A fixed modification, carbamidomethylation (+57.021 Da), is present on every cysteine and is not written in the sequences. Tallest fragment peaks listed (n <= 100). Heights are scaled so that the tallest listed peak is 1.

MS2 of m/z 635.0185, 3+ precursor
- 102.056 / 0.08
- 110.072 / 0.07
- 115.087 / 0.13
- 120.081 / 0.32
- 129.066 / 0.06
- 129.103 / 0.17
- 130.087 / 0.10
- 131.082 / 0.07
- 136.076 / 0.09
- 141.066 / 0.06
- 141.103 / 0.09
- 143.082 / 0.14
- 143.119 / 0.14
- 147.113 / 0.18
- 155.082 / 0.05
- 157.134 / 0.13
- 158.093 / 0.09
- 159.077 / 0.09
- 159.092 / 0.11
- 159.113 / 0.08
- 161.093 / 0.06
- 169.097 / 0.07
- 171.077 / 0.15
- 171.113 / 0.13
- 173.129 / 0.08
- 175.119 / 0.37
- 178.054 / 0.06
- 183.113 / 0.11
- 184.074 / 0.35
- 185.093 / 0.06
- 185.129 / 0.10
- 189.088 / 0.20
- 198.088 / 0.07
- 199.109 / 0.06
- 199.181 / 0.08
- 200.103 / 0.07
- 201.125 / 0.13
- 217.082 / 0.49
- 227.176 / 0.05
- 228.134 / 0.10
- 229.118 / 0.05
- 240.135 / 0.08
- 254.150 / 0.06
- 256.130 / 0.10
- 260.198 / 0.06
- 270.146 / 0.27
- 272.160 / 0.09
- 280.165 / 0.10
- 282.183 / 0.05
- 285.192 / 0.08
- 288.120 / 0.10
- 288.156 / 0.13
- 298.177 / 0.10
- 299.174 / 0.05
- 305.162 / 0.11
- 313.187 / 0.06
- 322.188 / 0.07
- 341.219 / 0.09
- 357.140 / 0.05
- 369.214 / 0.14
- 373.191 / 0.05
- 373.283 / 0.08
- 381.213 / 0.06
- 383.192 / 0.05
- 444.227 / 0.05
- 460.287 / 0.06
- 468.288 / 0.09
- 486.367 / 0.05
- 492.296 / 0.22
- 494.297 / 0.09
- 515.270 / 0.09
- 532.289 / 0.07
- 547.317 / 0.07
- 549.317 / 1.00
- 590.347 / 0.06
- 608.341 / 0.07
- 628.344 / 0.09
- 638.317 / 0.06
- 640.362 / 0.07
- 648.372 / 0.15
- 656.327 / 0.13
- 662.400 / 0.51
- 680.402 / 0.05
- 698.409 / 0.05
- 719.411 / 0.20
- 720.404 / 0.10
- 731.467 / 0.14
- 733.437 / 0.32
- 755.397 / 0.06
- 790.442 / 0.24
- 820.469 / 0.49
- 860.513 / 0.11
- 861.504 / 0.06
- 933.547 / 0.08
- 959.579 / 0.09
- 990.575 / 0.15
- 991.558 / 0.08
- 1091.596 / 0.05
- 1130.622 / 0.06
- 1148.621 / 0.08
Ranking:
1. TDAPTGLVGTGLSAIGGLFR	0.90
Elemental formula: C84H139N23O27; Calculated monoisotopic mass: 1902.0211 Da; Precursor mass error: +6.6 ppm; Share of listed intensity explained: 56%; Bond coverage: 13 of 19; Protein match: Signal recognition particle receptor subunit alpha homolog (NCU11187, A7UVV7); Location: 329-348; Taxon: Neurospora crassa; Neutral mass: 1902.034 Da; Residues the ladder does not order: T1-D2, P4-L7, G9-T10, G17-L18
Explained peaks: 175.119 is y1 | 322.188 is y2 | 492.296 is y4 | 549.317 is y5 | 662.400 is y6 | 733.437 is y7 | 820.469 is y8 | 933.547 is y9 | 990.575 is y10 | 217.082 is b2 | 288.120 is b3 | 656.327 is b7 | 755.397 is b8 | 158.093 is y1-NH3 | 305.162 is y2-NH3 | 532.289 is y5-NH3 | 638.317 is b7-H2O | 189.088 is a2 | 131.082 is int(TG-CO) | 141.066 is int(TG-H2O) | 141.103 is int(AP-CO) | 143.119 is int(GL-CO) | 157.134 is int(AI-CO) | 159.077 is int(TG) | 169.097 is int(AP) | 171.113 is int(GL) | 173.129 is int(LS-CO) | 183.113 is int(LS-H2O) | 185.129 is int(AI) | 199.109 is int(PT) | 201.125 is int(LS) | 228.134 is int(IGG) | 254.150 is int(TGL-H2O) | 256.130 is int(PTG) | 270.146 is int(APT) | 272.160 is int(TGL) | 299.174 is int(AIGG) | 341.219 is int(IGGL) | 369.214 is int(PTGL) | 120.081 is immonium F

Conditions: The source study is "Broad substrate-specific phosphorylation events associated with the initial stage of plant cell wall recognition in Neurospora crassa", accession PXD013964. Species: Neurospora crassa. Sample details: strain: FGSC 2489; genotype: wild type; medium: Vogel's salts, pre-grown on 2% sucrose; treatment: D-xylose; dose: 2 mM; time: 2 minute. Enzyme used for proteolysis: trypsin. Spectra from Q Exactive.